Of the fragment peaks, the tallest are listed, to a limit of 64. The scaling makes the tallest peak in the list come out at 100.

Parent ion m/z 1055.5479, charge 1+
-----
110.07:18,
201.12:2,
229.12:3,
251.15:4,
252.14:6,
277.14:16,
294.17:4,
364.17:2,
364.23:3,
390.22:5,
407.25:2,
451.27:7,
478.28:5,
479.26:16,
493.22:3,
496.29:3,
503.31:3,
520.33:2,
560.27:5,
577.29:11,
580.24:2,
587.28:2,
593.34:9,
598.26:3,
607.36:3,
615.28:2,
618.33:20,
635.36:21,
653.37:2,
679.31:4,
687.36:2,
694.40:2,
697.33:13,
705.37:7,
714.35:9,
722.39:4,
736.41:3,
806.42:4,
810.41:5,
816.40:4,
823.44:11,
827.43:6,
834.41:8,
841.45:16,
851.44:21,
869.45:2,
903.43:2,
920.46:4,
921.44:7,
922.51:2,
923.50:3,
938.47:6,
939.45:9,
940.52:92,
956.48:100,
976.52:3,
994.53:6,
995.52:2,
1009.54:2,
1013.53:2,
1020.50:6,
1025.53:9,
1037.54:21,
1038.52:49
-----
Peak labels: 110.07: imm. H; 201.12: a2; 229.12: b2; 251.15: internal LH; 294.17: internal HR; 364.23: internal ILH; 407.25: internal LHR; 451.27: a4; 479.26: b4; 520.33: internal ILHR; 560.27: y5-NH3; 577.29: y5; 607.36: a5; 618.33: b5-NH3; 635.36: b5; 694.40: a6; 697.33: y6-NH3; 705.37: b6-NH3; 714.35: y6; 722.39: b6; 810.41: y7-NH3; 823.44: a7; 827.43: y7; 834.41: b7-NH3; 851.44: b7; 920.46: b8-H2O; 921.44: b8-NH3; 922.51: y8-H2O; 923.50: y8-NH3; 938.47: b8; 940.52: y8; 1037.54: prec-H2O; 1038.52: prec-NH3
Match: DILHRSESV, probability 99%
Chemical formula: C44H74N14O16
Calculated mass: 1054.5407 Da
Mass error: -0.1 ppm
Bond coverage: 8 of 8
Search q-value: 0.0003
Observed mass: 1054.541 Da
Order not shown by the fragments: none

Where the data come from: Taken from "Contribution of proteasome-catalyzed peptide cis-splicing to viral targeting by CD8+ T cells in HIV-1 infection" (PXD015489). Sample from Homo sapiens. Peptides analyzed as is, no protease digest. Analysis was carried out on Orbitrap Fusion Lumos.